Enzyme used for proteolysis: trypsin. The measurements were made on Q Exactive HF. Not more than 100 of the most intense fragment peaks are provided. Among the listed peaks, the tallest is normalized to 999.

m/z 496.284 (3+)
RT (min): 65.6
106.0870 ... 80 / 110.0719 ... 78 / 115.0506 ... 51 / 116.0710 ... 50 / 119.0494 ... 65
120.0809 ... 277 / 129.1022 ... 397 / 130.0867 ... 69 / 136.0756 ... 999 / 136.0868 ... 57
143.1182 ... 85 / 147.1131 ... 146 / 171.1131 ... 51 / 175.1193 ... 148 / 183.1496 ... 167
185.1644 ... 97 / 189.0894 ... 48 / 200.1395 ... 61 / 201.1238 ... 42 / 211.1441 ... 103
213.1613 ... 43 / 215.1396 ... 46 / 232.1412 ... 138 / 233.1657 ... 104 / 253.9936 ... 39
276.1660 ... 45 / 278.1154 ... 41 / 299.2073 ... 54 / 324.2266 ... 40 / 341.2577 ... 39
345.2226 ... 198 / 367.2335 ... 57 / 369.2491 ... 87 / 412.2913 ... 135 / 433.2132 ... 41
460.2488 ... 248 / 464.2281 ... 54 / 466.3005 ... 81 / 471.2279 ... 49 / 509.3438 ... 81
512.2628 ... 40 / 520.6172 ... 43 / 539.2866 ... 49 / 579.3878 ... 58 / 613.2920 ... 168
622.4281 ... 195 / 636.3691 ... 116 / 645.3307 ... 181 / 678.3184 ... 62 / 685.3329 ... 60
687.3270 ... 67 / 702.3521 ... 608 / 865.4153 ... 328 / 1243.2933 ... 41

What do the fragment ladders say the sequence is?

The precursor, m/z 496.284 with charge state 3+, has neutral mass 1485.830 Da.

From a start of water plus a proton (19.018), the y ions read from the C-terminal end:
y1 175.1193: +156.1015 = R
y2 232.1412: +57.0219 = G
y3 345.2226: +113.0814 = L/I
y4 460.2488: +115.0262 = D
y6 645.3307: +185.0819 = maybe A + N, or G + Q; order not shown
y7 702.3521: +57.0214 = G
y8 865.4153: +163.0632 = Y
The last y ion falls 621.42 short of MH+, which corresponds to a stretch that the mass alone does not identify

b ladder, read from the N-terminal end, beginning with a proton (1.007):
b2 200.1395: +199.1322 = maybe A + K; order not shown
b3 299.2073: +99.0678 = V
b4 412.2913: +113.0840 = L/I
b5 509.3438: +97.0525 = P
b6 622.4281: +113.0843 = L/I

So far the sequence reads [199.1322 Da]VLPLYG[185.0819 Da]DLGR, with masses in place of the unread parts. L = Leu or Ile.

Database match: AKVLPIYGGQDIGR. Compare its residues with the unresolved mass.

- AK: calculated 199.132, observed 199.1322
- GQ: calculated 185.080, observed 185.0819
Its calculated mass is 1485.830 Da, and the precursor gives 1485.830.

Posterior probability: 99%
Peak assignments:
- GG internal, 115.0506
- Y immonium, 136.0756
- IG-CO internal, 143.1182
- IG internal, 171.1131
- y1, 175.1193
- LP-CO internal, 183.1496
- VL-CO internal, 185.1644
- b2, 200.1395
- LP internal, 211.1441
- VL internal, 213.1613
- y2, 232.1412
- YGG internal, 278.1154
- b3, 299.2073
- LPI internal, 324.2266
- y3, 345.2226
- b4, 412.2913
- y8++, 433.2132
- y4, 460.2488
- b5, 509.3438
- b6, 622.4281
- y6, 645.3307
- y7, 702.3521
- y8, 865.4153